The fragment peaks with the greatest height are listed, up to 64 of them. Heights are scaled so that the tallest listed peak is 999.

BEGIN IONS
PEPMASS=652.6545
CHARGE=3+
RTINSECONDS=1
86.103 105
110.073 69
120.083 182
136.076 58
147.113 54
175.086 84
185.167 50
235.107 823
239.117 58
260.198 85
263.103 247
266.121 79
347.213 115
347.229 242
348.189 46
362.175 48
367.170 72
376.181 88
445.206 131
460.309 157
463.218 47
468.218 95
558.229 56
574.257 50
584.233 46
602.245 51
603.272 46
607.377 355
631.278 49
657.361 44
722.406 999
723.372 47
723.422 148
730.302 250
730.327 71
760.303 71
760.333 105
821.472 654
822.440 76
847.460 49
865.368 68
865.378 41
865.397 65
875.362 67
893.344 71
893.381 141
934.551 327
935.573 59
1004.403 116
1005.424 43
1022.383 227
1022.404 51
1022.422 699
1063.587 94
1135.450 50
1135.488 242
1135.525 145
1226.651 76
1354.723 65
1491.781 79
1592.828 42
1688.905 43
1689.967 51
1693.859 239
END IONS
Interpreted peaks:
H immonium	110.073
F immonium	120.083
Y immonium	136.076
y1	147.113
a2	235.107
y2	260.198
b2	263.103
y3	347.229
int FLS	348.189
int THQ	367.170
y4	460.309
int DFLS	463.218
int TTHQ	468.218
int HQYE	558.229
a5	574.257
b5	602.245
y5	607.377
y6	722.406
b6	730.327
y7	821.472
y14++	847.460
a7	865.378
b7-H2O	875.362
b7	893.381
y8	934.551
b8-H2O	1004.403
b8	1022.422
y9	1063.587
b9	1135.488
y10	1226.651
y11	1354.723
y12	1491.781
y13	1592.828
y14	1693.859
Rank 1: DFTTHQYELVDFLSLK, near certain, 99%
Mods: none
Formula: C91H134N20O28
Theoretical neutral mass: 1954.9676 Da
Mass error: -13.3 ppm
Backbone bonds with an ion: 14 of 15
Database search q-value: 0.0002
Protein: Serine/threonine-protein kinase CtkA (ctkA, Q9ZKJ5)
Protein's organism: Helicobacter pylori

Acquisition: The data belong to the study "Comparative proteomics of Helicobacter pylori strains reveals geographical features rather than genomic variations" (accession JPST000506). Sample conditions: organism: Helicobacter pylori. Protease: trypsin.